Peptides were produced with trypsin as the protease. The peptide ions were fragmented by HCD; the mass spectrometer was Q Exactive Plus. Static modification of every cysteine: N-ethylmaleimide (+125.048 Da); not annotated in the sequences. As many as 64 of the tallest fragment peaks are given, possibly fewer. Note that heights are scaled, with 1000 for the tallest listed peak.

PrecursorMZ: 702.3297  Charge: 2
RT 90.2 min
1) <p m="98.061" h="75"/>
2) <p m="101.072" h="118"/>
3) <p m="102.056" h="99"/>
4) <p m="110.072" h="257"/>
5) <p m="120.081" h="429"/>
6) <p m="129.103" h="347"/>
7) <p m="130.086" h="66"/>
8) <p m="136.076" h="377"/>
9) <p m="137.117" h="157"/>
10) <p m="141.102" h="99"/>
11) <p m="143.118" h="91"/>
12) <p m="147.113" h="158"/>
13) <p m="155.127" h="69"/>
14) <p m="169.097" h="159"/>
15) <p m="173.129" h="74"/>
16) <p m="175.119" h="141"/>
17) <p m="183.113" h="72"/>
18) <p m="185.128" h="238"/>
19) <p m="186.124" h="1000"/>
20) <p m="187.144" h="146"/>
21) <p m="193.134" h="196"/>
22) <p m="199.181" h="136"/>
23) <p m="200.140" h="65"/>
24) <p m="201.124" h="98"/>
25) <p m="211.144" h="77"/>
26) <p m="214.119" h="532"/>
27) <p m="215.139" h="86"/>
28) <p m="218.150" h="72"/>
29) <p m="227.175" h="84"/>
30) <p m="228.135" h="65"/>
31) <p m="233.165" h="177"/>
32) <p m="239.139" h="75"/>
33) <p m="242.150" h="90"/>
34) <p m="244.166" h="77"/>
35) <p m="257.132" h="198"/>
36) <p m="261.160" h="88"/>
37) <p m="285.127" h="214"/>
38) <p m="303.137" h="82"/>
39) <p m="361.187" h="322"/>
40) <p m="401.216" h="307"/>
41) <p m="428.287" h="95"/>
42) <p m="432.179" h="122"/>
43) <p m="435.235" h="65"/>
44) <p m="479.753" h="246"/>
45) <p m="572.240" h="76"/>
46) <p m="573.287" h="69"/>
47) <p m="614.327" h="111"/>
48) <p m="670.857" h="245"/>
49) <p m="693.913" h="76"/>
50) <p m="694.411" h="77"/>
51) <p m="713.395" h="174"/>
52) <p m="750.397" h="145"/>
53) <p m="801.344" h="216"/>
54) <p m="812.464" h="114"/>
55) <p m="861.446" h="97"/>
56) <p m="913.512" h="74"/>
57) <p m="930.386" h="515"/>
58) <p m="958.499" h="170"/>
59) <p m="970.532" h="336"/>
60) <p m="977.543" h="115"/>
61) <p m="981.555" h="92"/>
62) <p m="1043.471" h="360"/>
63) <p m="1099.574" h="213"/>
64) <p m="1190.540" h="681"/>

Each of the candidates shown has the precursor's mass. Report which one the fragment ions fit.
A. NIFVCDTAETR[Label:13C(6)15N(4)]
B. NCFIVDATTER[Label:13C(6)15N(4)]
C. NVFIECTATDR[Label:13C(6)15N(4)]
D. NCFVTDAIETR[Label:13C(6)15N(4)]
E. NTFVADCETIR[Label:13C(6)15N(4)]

(C)
b and y ions matched in the spectrum: 3 for A, 1 for B, 8 for C, 1 for D and 1 for E.

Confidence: 99%
Ions assigned: imm(E) = 102.06, imm(F) = 120.08, y1 = 185.13, a2 = 186.12, b2 = 214.12, b3 = 361.19, internal IECT = 572.24, y5 = 573.29, y6 = 801.34, y7 = 930.39, y8 = 1043.47, y9 = 1190.54